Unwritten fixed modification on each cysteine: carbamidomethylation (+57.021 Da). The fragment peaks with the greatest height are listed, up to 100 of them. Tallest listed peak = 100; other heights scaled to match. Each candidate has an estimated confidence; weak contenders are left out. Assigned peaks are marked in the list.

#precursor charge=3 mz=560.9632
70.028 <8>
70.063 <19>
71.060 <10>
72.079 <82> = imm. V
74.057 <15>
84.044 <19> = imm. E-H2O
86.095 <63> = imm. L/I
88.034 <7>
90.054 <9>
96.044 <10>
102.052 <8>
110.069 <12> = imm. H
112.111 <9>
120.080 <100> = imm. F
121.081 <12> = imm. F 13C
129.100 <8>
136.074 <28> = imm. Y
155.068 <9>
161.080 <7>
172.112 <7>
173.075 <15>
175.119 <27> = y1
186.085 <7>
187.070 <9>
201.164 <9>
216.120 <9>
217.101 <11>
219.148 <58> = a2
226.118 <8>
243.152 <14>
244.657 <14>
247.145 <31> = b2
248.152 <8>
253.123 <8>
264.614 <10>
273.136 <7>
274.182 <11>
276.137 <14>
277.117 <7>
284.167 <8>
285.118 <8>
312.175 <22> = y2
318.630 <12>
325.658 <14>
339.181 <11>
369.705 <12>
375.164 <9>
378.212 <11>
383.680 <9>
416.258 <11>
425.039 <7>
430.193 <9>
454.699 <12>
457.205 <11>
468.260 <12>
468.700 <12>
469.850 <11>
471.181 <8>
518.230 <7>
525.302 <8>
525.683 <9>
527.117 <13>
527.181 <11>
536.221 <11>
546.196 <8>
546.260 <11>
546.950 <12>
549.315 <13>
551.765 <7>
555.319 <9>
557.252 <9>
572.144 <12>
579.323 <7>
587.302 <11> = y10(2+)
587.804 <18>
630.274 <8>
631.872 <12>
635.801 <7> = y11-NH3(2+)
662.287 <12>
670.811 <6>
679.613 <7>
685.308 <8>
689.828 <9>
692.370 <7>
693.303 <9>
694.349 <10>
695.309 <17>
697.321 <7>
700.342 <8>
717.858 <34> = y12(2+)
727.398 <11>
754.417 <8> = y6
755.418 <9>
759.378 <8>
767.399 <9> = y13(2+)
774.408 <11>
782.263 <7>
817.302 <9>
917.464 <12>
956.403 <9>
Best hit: FVFNGQAYEVTIHR
Confidence in the match: very likely, 90%
Modified residues: none | Formula: C78H113N21O21 | Bond coverage: 6 of 13 | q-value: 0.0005 | Measured neutral mass: 1679.868 Da | Stretches of unproven order: F3-N4, G5-Y8, E9-I12

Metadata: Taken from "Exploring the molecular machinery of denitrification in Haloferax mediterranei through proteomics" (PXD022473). The sample material stems from Haloferax mediterranei ATCC 33500. Recorded for this sample: strain: R-4 (ATCC 33500); material: membrane fraction (detergent micelles); genotype: wild type; treatment: anaerobic with 50 mM nitrate (denitrifying); time: 6 days anaerobic incubation; medium: 20% salt water with 0.5% yeast extract; extract: Triton X-100 solubilised membrane proteins; method: reversed-phase peptide LC, positive ESI QTOF, Auto MS/MS. Protease: trypsin. Which fragmentation method? CID.